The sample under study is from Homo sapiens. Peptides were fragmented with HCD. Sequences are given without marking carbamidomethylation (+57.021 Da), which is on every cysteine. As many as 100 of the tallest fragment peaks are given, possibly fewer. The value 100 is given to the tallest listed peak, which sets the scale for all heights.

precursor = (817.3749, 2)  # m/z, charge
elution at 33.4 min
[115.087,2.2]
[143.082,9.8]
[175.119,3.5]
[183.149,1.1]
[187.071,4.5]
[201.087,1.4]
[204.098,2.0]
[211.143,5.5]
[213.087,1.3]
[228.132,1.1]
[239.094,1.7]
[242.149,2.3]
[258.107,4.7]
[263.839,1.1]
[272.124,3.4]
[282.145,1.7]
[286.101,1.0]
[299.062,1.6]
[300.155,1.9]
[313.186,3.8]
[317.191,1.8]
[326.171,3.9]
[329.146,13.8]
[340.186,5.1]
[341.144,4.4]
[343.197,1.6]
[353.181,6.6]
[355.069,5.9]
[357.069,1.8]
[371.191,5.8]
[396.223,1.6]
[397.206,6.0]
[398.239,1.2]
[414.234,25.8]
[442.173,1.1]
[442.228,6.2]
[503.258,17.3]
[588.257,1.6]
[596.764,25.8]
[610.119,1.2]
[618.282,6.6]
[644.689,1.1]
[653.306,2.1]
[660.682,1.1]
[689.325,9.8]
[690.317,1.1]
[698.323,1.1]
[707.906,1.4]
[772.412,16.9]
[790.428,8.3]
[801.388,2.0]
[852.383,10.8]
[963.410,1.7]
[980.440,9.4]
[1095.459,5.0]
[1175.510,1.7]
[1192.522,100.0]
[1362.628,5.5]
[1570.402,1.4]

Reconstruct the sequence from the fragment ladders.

With m/z 817.3749 and charge 2+, the precursor has a neutral mass of 1632.735 Da.

y ladder from the C-terminus, baseline water + proton = 19.018:
y1 175.119: +156.101 = R
y3 317.191: +142.072 = a mass that would fit A + A
y? 503.258: +186.067 = tentatively W, or A + D, or E + G, order unknown
y? 618.282: +115.024 = D
y? 689.325: +71.043 = A
y? 852.383: +163.058 = Y
y? 980.440: +128.057 = Q
y? 1095.459: +115.019 = D
y? 1192.522: +97.063 = P
y? 1362.628: +170.106 = tentatively A + V, or G + L/I, order unknown
Difference between MH+ and the last y ion: 271.11 = tentatively D + R, order unknown

b series, reading in from the N-terminus, initial value a proton (1.007):
b2 143.082: +142.075 = a mass that would fit A + A
b3 272.124: +129.042 = E
b4 329.146: +57.022 = G
b5 442.228: +113.082 = L/I

Together the steps give [142.075]EGLPDQYAD[186.067][142.072]R, with each open stretch written as its mass. Read L as L or I.

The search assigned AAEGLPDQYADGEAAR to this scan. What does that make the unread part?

AA accounts for the 142.075 gap (calc. 142.074).
GE accounts for the 186.067 gap (calc. 186.064).
AA accounts for the 142.072 gap (calc. 142.074).
Total: 1632.738 Da calculated, 1632.735 Da from the precursor.

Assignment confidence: 0.99
Fragment assignments:
  175.12 y1 +R
  317.19 y3 +AA
  503.26 y5 +GE
  618.28 y6 +D
  689.33 y7 +A
  852.38 y8 +Y
  980.44 y9 +Q
  1095.46 y10 +D
  1192.52 y11 +P
  596.76 y11^2
  653.31 y12^2 +L
  1362.63 y13 +G
  143.08 b2 +AA
  272.12 b3 +E
  329.15 b4 +G
  442.23 b5 +L
  963.41 y9-NH3
  588.26 y11-NH3^2
  115.09 a2
  414.23 a5
  183.15 int. LP-CO
  187.07 int. EG
  201.09 int. AE
  211.14 int. LP
  213.09 int. PD
  258.11 int. AEG
  282.15 int. EGL-H2O
  300.16 int. EGL
  326.17 int. LPD
  341.14 int. PDQ
  371.19 int. AEGL
  397.21 int. EGLP